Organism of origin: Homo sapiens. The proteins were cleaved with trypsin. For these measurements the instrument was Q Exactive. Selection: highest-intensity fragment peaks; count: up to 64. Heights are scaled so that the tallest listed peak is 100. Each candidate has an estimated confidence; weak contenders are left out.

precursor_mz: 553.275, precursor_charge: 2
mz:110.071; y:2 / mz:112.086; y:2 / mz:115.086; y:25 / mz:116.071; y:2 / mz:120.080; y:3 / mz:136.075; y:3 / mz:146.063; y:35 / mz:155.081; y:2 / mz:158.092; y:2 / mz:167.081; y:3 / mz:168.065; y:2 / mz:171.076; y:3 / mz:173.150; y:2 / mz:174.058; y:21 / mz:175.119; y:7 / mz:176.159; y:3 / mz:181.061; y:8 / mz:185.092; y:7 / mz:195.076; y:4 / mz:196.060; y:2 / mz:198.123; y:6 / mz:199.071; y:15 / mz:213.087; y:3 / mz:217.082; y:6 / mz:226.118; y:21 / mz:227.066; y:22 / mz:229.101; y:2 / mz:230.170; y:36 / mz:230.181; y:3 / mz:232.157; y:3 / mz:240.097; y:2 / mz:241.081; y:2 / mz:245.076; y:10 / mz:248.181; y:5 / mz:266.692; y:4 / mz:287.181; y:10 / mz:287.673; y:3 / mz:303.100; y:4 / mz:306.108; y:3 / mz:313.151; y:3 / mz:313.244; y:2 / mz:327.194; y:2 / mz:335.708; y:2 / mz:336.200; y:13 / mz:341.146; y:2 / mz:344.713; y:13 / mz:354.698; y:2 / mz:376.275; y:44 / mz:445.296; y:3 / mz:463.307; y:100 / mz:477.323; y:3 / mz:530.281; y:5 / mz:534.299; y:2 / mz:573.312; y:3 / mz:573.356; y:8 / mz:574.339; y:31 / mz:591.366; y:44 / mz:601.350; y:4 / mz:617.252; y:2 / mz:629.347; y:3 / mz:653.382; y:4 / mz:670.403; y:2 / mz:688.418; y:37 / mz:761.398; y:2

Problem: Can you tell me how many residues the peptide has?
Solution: It contains 7 residues.

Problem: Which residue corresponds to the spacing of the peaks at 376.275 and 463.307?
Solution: The gap equals 87.032 and corresponds to serine (S), which has a residue mass of 87.032.

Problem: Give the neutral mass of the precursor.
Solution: Subtract 1.00728 from the m/z and multiply the result by 2: 1104.535 Da.

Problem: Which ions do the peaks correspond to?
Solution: [(463.31, "y2"), (591.37, "y3"), (376.28, "y1"), (688.42, "y4"), (230.17, "intact tag"), (146.06, "a1"), (574.34, "y3-NH3"), (227.07, "int. ED-H2O"), (226.12, "int. PQ"), (174.06, "b1"), (336.20, "y4-NH3++"), (344.71, "y4++"), (245.08, "int. ED"), (573.36, "y3-H2O"), (185.09, "int. DP-CO"), (198.12, "int. PQ-CO"), (217.08, "int. ED-CO"), (303.10, "b2"), (313.15, "int. PQS"), (213.09, "int. DP"), (445.30, "y2-H2O"), (335.71, "y4-H2O++"), (670.40, "y4-H2O"), (341.15, "int. DPQ")]

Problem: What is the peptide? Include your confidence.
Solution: [Acetyl]-MEDPQSK[TMT6plex], probability 99%

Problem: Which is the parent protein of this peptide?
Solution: 3'-5' exoribonuclease 1 (ERI1, Q8IV48), residues 1 to 7.

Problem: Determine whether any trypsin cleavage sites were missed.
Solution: None.